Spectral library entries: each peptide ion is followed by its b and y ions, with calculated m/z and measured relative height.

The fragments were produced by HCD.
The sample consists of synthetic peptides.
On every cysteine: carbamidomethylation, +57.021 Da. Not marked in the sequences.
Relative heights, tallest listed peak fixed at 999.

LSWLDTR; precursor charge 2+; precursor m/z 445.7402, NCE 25
175.12 20 y1
201.12 340 b2
276.17 460 y2
345.68 280 y5++
387.20 60 b3
389.20 40 y6++
391.19 300 y3
504.28 490 y4
690.36 999 y5
777.39 769 y6

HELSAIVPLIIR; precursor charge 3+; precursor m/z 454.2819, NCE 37
175.12 190 y1
267.11 260 b2
288.20 60 y2
306.22 170 y5++
380.19 120 b3
401.29 240 y3
467.22 60 b4
514.37 310 y4
538.26 370 b5
611.42 999 y5
651.35 240 b6
710.49 50 y6

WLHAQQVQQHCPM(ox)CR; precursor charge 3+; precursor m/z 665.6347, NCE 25
300.17 108 b2
437.23 324 b3
438.67 27 y6++
508.27 54 b4
566.73 54 y8++
579.24 216 y4
628.82 162 b10++
680.29 108 y10++
708.83 162 b11++
739.27 243 y5
744.32 270 y11++
764.38 27 b6
779.84 891 y12++
848.37 999 y13++
876.33 108 y6
904.91 27 y14++
1119.57 27 b9

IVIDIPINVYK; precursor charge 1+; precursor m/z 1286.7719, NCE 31
147.11 10 y1
213.16 230 b2
310.18 80 y2
326.24 50 b3
409.24 60 y3
441.27 579 b4
523.29 190 y4
554.35 140 b5
651.41 70 b6
733.42 999 y6
846.51 220 y7
878.53 20 b8
961.54 50 y8
977.60 70 b9
1074.62 40 y9

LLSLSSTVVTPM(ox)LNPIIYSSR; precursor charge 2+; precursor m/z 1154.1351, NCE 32
175.12 65 y1
227.18 174 b2
262.15 76 y2
314.21 261 b3
349.18 152 y3
427.29 76 b4
512.25 478 y4
514.32 130 b5
601.36 65 b6
625.33 174 y5
653.84 87 y11++
702.40 43 b7
801.47 43 b8
835.47 423 y7
900.54 33 b9
949.51 163 y8
1062.59 65 y9
1306.68 999 y11
1407.73 640 y12
1506.80 652 y13
1605.87 152 y14
1706.91 76 y15
1793.95 65 y16
1880.98 76 y17

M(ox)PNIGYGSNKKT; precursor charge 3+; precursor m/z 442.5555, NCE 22
120.07 150 y1
245.10 100 b2
245.65 20 y4++
248.16 30 y2
289.17 50 y5++
317.68 410 y6++
359.14 40 b3
376.26 20 y3
399.21 170 y7++
427.72 999 y8++
472.22 70 b4
484.26 180 y9++
490.30 50 y4
529.24 210 b5
541.29 340 y10++
577.33 70 y5
589.81 899 y11++
603.80 200 b11++
634.35 170 y6
692.31 50 b6
749.33 20 b7
797.42 30 y7
854.44 40 y8

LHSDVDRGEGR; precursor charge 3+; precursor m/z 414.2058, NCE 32
175.12 120 y1
232.14 160 y2
251.15 260 b2
287.66 220 y5++
394.70 390 y7++
418.20 80 y4
452.22 120 y8++
495.73 999 y9++
564.26 180 y10++

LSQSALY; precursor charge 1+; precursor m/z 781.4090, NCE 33
182.08 242 y1
201.12 419 b2
295.17 338 y2
329.18 403 b3
416.21 274 b4
487.25 999 b5
600.34 193 b6